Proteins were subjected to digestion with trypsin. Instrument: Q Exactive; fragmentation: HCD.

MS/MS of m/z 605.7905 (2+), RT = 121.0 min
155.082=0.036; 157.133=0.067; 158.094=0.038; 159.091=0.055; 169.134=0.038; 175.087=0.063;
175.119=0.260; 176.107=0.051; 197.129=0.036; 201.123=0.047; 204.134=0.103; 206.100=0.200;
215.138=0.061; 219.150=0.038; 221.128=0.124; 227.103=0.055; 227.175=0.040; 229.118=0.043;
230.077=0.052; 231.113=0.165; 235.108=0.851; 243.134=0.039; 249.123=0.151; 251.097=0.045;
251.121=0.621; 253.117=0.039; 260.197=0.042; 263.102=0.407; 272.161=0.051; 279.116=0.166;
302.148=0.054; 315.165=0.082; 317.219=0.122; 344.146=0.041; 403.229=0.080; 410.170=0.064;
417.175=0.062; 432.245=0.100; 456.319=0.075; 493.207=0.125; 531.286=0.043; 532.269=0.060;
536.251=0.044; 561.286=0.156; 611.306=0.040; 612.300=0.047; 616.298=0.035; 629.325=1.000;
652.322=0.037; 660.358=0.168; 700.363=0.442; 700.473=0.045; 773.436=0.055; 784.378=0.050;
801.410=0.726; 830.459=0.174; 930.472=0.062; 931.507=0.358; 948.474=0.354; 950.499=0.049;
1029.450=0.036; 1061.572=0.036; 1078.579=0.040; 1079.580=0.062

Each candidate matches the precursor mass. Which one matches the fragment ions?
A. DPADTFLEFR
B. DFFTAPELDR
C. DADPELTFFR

B, which is DFFTAPELDR. How many b and y ions match? 1 for A, 10 for B and 1 for C.

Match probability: 99%
Assignments: 175.119 is y1 +R, 403.229 is y3 +LD, 532.269 is y4 +E, 629.325 is y5 +P, 315.165 is y5++, 700.363 is y6 +A, 801.410 is y7 +T, 948.474 is y8 +F, 263.102 is b2 +DF, 410.170 is b3 +F, 158.094 is y1-NH3, 612.300 is y5-NH3, 784.378 is y7-NH3, 930.472 is y8-H2O, 493.207 is b4-H2O, 235.108 is a2, 201.123 is internal-LD-CO, 215.138 is internal-EL-CO, 221.128 is internal-FT-CO, 227.103 is internal-PE, 229.118 is internal-LD, 231.113 is internal-FT-H2O, 243.134 is internal-EL, 249.123 is internal-FT
Probable second peptide in the scan: MFTGLVEDLGK, 2+, precursor 605.31. Ions: 204.134 is y2, 279.116 is b2, 317.219 is y3, 432.245 is y4, 561.286 is y5, 660.358 is y6, 773.436 is y7, 830.459 is y8, 931.507 is y9, 1078.579 is y10